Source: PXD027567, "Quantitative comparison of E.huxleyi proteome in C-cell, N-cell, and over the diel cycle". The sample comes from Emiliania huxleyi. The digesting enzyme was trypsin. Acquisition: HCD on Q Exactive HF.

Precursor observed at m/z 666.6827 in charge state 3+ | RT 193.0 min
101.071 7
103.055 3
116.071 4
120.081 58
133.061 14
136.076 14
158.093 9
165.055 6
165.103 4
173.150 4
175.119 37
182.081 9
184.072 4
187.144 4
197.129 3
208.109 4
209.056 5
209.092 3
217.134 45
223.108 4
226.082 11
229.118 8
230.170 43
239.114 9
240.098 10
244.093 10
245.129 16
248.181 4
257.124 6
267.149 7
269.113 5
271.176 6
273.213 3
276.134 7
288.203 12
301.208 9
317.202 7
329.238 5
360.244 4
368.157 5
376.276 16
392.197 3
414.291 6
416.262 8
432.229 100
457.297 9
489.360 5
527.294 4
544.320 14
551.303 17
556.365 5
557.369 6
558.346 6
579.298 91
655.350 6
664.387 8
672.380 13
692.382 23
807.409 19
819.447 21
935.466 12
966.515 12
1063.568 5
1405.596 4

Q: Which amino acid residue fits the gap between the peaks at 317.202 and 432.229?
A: The match is aspartate (D): gap 115.027, residue mass 115.027.

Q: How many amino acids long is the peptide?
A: The peptide has 14 residues.

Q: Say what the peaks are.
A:
- 175.119: y1
- 288.203: y2
- 416.262: y3
- 544.320: y4
- 672.380: y5
- 819.447: y6
- 966.515: y7
- 1063.568: y8
- 317.202: b1
- 432.229: b2
- 579.298: b3
- 692.382: b4
- 807.409: b5
- 935.466: b6
- 158.093: y1-NH3
- 271.176: y2-NH3
- 527.294: y4-NH3
- 655.350: y5-NH3
- 551.303: a3
- 664.387: a4
- 217.134: int(PF-CO)
- 229.118: int(ID)
- 244.093: int(DQ)
- 245.129: int(PF)
- 257.124: int(QQ)
- 276.134: int(FQ)
- 392.197: int(PFF)
- 101.071: Imm-Q
- 120.081: Imm-F
- 230.170: whole tag

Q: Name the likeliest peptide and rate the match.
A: [TMT6plex]-SDFIDQPFFQQQLR (99%)

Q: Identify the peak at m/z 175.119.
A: That peak, m/z 175.119, is y1: the last residue (R), charge 1+.

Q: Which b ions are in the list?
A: b1, b2, b3, b4, b5 and b6.

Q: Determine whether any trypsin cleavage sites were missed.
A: Missed sites: 0.